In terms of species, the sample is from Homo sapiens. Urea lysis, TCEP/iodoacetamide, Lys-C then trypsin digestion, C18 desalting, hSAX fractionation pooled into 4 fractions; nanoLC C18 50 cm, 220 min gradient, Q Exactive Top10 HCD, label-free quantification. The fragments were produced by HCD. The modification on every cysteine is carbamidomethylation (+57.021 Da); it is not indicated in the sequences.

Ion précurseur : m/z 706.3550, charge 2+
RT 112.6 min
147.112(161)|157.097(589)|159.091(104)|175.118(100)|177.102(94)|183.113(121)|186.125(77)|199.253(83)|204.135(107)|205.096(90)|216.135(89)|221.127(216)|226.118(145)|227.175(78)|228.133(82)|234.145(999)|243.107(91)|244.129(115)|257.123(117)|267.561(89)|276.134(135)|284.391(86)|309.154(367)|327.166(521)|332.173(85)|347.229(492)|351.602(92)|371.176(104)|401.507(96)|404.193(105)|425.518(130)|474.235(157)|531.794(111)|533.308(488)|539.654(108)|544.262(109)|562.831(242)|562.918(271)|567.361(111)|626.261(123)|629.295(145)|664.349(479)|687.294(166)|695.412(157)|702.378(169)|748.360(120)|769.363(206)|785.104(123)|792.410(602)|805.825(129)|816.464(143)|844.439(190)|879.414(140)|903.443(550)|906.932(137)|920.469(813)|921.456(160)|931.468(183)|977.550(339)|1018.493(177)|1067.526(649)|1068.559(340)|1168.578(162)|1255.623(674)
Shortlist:
- [Carbamyl]-LSTFQQMWISK (99%)
Intensity explained: 58%; Measured neutral mass: 1410.695 Da; Residues the ladder does not order: none
Marked peaks: 234.15 y2+ | 920.47 y7+ | 1255.62 y10+ | 1067.53 y8+ | 792.41 y6+ | 157.10 b1+ | 903.44 y7-NH3+ | 327.17 b3-H2O+ | 347.23 y3+ | 533.31 y4+ | 664.35 y5+ | 1168.58 y9+ | 147.11 y1+ | 474.24 b4-H2O+ | 226.12 b2-H2O+ | 879.41 b7+ | 276.13 internal FQ | 748.36 b6+ | 257.12 internal QQ | 244.13 b2+ | 404.19 internal FQQ | 159.09 Imm-W | 216.14 a2+